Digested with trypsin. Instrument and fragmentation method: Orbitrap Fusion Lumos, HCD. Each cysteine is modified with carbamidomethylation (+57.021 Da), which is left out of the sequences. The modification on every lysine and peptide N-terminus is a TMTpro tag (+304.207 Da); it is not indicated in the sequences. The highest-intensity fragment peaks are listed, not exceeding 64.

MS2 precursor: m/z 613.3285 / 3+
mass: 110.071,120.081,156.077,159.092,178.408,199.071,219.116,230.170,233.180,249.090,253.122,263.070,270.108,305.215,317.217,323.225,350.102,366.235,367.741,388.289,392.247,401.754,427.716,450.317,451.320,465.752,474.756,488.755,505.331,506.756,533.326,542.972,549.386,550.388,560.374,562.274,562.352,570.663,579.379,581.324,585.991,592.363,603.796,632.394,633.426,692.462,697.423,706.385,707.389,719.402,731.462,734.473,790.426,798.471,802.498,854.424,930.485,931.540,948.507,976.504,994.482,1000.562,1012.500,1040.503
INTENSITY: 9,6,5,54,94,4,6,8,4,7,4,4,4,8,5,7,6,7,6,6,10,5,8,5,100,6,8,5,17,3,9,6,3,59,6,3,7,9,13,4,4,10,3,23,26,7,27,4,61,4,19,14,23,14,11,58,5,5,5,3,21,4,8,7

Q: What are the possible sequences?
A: SISDM[Oxidation]WTM[Oxidation]VK
Chance of being right: 0.99

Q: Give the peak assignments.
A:
159.092	imm. W
249.090	internal TM[Oxidation]
263.070	internal DM[Oxidation]
305.215	intact tag
350.102	internal SDM[Oxidation]
392.247	b_1
451.320	y_1
505.331	b_2
550.388	y_2
592.363	b_3
633.426	y_3-CH4SO
697.423	y_3
707.389	b_4
734.473	y_4-CH4SO
790.426	b_5-CH4SO
798.471	y_4
854.424	b_5
976.504	b_6-CH4SO
1040.503	b_6
Probably co-isolated: EVVVAESELQK, 3+, precursor 613.70. Ions: b_2 533.326, y_2 579.379, b_3 632.394, y_3 692.462, b_4 731.462, b_5 802.498, b_6 931.540